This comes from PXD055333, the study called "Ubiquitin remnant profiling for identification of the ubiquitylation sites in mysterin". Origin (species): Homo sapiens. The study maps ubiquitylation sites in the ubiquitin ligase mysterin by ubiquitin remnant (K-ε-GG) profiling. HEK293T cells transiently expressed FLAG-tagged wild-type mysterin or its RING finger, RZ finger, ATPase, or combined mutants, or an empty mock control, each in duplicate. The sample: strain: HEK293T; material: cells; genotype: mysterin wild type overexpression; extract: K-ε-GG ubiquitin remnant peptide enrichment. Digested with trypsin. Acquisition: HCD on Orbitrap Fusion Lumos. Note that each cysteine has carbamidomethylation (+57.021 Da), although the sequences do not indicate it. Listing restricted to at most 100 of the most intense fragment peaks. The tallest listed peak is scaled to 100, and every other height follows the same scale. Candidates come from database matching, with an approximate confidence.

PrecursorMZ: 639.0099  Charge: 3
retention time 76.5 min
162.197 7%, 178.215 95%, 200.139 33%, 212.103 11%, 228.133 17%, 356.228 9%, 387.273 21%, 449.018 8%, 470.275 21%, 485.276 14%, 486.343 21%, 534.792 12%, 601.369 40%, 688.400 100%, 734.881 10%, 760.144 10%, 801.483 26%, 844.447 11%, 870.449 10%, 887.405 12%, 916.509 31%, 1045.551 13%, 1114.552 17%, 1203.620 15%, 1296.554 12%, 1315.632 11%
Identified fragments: 200.139 a2, 228.133 b2, 356.228 LK[GG] internal, 387.273 y3, 470.275 b3, 485.276 K[GG]LE internal, 486.343 y4, 601.369 y5, 688.400 y6, 801.483 y7, 844.447 y14^2, 916.509 y8, 1045.551 y9, 1114.552 b9, 1203.620 y11, 1315.632 y12-NH3
Putative IDs:
* NLK[GG]LEGTEDLSDVLVR - 0.99
Molecular formula: C81H139N23O30 | Calculated monoisotopic mass: 1914.0058 Da | Mass error: +1.1 ppm | Cleavages seen: 10 of 15 | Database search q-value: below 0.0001 | Protein: Condensin complex subunit 2 (NCAPH, Q15003) | Species: Homo sapiens | Measured neutral mass: 1914.008 Da